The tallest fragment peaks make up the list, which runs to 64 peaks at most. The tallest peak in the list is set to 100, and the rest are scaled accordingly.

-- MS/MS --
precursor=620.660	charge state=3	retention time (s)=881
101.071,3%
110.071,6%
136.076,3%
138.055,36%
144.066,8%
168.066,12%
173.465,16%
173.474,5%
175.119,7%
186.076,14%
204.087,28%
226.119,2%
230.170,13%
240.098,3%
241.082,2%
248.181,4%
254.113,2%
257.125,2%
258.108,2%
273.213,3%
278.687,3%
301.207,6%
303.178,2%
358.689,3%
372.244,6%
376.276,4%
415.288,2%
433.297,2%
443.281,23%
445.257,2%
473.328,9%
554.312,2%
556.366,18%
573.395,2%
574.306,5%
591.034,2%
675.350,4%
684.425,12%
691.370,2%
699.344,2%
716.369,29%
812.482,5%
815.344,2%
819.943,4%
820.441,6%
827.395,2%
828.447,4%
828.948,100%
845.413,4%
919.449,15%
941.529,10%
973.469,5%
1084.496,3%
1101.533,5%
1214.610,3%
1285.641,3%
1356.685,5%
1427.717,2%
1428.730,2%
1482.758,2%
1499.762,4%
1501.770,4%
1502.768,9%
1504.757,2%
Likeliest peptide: (tmt)-AAALQQEPSSAAQR with O-linked sugar of composition HexNAc1 (+203.079 Da) (unlocalised) - high
Observed mass: 1858.958 Da
Fragment matches: Imm-Q at 101.071; oxonium HexNAc fragment at 138.055; oxonium HexNAc fragment at 144.066; oxonium HexNAc-2H2O at 168.066; y1 at 175.119; oxonium HexNAc-H2O at 186.076; oxonium HexNAc at 204.087; whole tag at 230.170; internal-QE-H2O at 240.098; internal-QQ at 257.125; internal-QE at 258.108; a1 at 273.213; b1 at 301.207; y2 at 303.178; y7++ at 358.689; b2 at 372.244; a3 at 415.288; b3 at 443.281; y4 at 445.257; b4 at 556.366; b5 at 684.425; y7-NH3 at 699.344; y7 at 716.369; b6 at 812.482; y8-H2O at 827.395; Y0++ at 828.948; y8 at 845.413; b7 at 941.529; y9 at 973.469; y10-NH3 at 1084.496; y10 at 1101.533; y11 at 1214.610; y12 at 1285.641; y13 at 1356.685

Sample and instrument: The biological source of the sample is Thermochaetoides thermophila. Conditions of this sample: strain: CGMCC 3.17990; material: mycelium; medium: CCM medium; time: 3 days growth; temperature: 30, 50 and 55 °C mixed in one TMT set; fraction: 2. Proteins were proteolysed with trypsin. Run on Q Exactive Plus, fragmented with HCD.